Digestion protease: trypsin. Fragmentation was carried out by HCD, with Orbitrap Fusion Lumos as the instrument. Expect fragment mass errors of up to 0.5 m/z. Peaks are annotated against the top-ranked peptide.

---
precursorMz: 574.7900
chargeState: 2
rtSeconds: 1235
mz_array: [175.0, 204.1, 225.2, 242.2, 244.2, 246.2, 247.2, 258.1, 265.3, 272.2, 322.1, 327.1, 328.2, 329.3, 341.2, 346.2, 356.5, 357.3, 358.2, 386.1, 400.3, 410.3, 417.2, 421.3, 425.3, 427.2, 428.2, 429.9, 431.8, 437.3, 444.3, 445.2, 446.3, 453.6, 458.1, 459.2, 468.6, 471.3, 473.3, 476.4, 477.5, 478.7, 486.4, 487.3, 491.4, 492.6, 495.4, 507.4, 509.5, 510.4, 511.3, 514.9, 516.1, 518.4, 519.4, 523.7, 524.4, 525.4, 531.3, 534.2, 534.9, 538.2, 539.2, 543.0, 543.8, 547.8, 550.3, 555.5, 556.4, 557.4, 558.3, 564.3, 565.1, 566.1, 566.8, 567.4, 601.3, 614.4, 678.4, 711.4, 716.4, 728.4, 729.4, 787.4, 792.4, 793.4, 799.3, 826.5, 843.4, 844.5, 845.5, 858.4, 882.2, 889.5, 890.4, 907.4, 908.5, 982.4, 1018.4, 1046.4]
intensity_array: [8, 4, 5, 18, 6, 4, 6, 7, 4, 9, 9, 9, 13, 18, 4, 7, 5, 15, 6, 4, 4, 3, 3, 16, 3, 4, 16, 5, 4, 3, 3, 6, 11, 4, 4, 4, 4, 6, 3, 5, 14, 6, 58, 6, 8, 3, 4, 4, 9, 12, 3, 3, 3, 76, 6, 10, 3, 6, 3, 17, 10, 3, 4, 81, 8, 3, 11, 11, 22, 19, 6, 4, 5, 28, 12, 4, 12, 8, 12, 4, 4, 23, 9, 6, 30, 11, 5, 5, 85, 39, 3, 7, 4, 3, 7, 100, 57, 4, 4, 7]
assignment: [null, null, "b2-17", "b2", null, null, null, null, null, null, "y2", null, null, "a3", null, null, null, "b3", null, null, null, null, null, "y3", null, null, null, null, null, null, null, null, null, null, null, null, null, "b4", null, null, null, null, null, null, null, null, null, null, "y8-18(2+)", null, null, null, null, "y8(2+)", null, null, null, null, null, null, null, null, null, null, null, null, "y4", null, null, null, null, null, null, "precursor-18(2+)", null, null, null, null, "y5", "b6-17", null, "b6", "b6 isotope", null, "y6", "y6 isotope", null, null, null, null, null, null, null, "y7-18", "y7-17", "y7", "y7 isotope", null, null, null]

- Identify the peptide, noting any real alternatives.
  LKDNQEVM(ox)R
Est. probability: 99%
Competing matches: -

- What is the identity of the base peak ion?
  m/z 907.4 is y7: the last 7 residues (DNQEVMR), charge 1+.

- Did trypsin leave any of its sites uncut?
  Uncut after K2; total 1.